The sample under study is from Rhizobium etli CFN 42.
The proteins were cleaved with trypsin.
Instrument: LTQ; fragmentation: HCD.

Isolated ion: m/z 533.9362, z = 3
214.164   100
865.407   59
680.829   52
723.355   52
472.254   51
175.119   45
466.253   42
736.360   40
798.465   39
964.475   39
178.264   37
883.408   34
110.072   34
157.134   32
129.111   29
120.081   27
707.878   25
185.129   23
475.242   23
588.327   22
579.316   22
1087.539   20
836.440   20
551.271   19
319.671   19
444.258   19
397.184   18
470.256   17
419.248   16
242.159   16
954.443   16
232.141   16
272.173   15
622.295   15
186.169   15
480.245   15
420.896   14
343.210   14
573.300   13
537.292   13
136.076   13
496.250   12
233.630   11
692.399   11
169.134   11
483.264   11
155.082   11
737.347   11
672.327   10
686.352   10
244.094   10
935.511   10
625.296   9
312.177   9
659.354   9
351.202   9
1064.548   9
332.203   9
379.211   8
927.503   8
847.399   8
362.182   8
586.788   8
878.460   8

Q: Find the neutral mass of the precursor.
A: The calculation (m/z − 1.00728) × 3 returns 1598.787 Da.

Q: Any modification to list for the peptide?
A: Yes. Modification list: carbamidomethylation on C6.

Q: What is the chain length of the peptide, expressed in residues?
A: Number of residues: 13.

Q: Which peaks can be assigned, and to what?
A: 175.12 y1, 312.18 y2, 475.24 y3, 588.33 y4, 798.47 y6, 927.50 y7, 1087.54 y8, 110.07 Imm-H, 136.08 Imm-Y

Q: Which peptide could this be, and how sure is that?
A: VGDQIC[Carbamidomethyl]EPLIYHR
How sure: very strong, 99%
Could also be: none
Probable second peptide in the scan: LAPGPVEVIGEAPHGR (3+), giving 185.13 b2, 232.14 y2, 466.25 y4, 537.29 y5, 723.36 y7, 836.44 y8, 935.51 y9, 1064.55 y10